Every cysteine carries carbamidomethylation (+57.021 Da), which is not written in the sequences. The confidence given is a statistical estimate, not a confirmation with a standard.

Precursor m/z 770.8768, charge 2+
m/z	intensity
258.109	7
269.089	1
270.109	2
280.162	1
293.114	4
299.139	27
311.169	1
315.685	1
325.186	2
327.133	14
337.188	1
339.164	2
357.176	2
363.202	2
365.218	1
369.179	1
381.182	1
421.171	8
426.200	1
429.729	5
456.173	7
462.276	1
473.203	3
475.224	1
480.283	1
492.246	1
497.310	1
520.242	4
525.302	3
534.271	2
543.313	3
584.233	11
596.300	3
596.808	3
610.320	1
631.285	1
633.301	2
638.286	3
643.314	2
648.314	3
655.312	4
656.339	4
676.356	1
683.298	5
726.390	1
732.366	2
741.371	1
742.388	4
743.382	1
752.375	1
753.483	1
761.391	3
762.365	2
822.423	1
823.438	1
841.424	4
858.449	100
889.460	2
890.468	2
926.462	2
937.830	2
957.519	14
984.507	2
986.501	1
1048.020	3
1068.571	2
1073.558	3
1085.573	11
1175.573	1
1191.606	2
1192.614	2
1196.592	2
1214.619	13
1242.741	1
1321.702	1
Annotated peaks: y4 at 534.271, y5 at 648.314, y6 at 761.391, y7 at 858.449, y7²⁺ at 429.729, y8 at 957.519, y9 at 1085.573, y10 at 1214.619, b2 at 327.133, b3 at 456.173, b4 at 584.233, b5 at 683.298, y5-NH3 at 631.285, y6-H2O at 743.382, y7-NH3 at 841.424, y10-H2O at 1196.592, a2 at 299.139, a5 at 655.312, parent-NH3²⁺ at 762.365, internal EQ at 258.109, internal YE at 293.114, internal QVP at 325.186, internal EQV-H2O at 339.164, internal EQV at 357.176, internal YEQ at 421.171, internal YEQV at 520.242
Assignment: YYEQVPLNLMDR - very strong
Chemical formula: C69H105N17O21S
Monoisotopic mass: 1539.7392 Da
Precursor mass error: -0.1 ppm
Observed mass: 1539.739 Da
Order not fixed by the main ion series: L9-R12

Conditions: Sample organism: Myxococcus xanthus. Conditions of this sample: material: cells; treatment: biotin 100 µM and cephalexin 35 µg/ml; time: 4 h; medium: 1% CTT liquid medium; extract: streptavidin enrichment of biotinylated proteins, on-bead tryptic digest. The protease here was trypsin. Instrument: Orbitrap Exploris 480; fragmentation: HCD.